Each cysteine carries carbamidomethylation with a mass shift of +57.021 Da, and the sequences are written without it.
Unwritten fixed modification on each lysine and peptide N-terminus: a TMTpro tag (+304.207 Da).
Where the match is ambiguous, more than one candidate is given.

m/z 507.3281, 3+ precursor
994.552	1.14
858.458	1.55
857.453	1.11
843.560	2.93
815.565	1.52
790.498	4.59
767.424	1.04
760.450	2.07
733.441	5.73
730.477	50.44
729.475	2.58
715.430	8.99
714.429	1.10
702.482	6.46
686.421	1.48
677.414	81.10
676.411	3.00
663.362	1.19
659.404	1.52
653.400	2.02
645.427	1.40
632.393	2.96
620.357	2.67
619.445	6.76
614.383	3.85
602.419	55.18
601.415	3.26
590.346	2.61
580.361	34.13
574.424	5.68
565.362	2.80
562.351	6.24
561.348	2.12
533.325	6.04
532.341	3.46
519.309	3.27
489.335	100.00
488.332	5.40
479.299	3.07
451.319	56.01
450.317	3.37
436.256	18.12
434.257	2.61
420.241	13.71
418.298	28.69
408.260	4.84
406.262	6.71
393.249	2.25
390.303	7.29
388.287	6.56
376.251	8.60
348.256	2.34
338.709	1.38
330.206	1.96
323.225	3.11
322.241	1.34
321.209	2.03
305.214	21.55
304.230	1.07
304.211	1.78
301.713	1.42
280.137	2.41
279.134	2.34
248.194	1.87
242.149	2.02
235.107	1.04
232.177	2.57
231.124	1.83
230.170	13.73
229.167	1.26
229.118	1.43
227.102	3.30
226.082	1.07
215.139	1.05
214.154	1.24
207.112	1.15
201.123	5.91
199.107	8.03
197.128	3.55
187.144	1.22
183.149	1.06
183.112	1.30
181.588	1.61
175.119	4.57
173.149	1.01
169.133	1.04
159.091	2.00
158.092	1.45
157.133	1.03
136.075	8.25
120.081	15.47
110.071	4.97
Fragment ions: 199.107: internal-PE-CO | 214.154: internal-IQ-CO | 227.102: internal-PE | 242.149: internal-IQ | 305.214: cleaved tag | 330.206: y3-H2O 2+ | 390.303: a1 | 418.298: b1 | 451.319: y1 | 489.335: b2 | 562.351: y2-H2O | 574.424: a3 | 580.361: y2 | 602.419: b3 | 659.404: y3-H2O | 677.414: y3 | 702.482: a4 | 730.477: b4 | 790.498: y4 | 815.565: a5 | 843.560: b5
Call: LAIQLPEK
Assignment confidence: very strong
PTMs: only the fixed ones
Theoretical neutral mass: 1518.9631 Da
Matched intensity: 66%
Protein match: Intraflagellar transport protein 122 homolog (Ift122, Q6NWV3)
Position in protein: 342-349
Neutral mass: 1518.962 Da
Residues the ladder does not order: none

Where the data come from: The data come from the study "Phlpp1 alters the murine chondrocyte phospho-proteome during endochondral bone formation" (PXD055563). organism=Mus musculus. Experimental condition: material: chondrocytes; extract: total protein (unenriched); fraction: 04. The protease here was trypsin. Recorded on Orbitrap Fusion Lumos.